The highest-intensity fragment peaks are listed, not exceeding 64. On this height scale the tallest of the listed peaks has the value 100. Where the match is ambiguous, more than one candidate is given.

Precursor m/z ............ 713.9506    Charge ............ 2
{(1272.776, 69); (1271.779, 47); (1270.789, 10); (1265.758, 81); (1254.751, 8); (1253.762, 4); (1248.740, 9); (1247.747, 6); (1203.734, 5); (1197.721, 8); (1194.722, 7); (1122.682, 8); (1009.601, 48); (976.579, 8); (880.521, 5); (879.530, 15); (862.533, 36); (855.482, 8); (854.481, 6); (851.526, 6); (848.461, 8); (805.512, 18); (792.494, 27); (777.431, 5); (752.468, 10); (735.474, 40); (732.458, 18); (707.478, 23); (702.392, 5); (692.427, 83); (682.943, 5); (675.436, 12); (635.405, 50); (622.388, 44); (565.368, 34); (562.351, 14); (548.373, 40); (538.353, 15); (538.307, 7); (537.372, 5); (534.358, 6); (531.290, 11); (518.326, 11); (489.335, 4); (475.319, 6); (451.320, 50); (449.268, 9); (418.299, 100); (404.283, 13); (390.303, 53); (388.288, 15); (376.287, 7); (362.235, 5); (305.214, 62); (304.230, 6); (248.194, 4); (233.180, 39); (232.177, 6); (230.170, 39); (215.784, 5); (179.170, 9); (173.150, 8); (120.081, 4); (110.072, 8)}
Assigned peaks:
451.320 → y1 +K(tmtpro)
538.353 → y2 +S
635.405 → y3 +P
692.427 → y4 +G
805.512 → y5 +L
862.533 → y6 +G
1009.601 → y7 +F
418.299 → b1 +(tmtpro)-I
565.368 → b2 +F
622.388 → b3 +G
735.474 → b4 +L
792.494 → b5 +G
976.579 → b7 +PS
390.303 → a1
537.372 → a2
707.478 → a4
120.081 → immonium F
305.214 → cleaved tag
Best match: (tmtpro)-IFGLGPSK(tmtpro), probability 99%
Precursor error: +1.8 ppm
Share of listed intensity explained: 52%
Cleavages seen: 7 of 7
From protein: Mediator of RNA polymerase II transcription subunit 12 (MED12, Q93074)
Taxon: Homo sapiens
Precursor neutral mass: 1425.887 Da
Residues the ladder does not order: none

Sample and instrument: The sample is from Homo sapiens. Sample details: material: cells; health: childhood B cell precursor acute lymphoblastic leukemia; extract: soluble protein after heat treatment; fraction: 56. The proteins underwent trypsin digestion. Instrument = Q Exactive HF; fragmentation = HCD.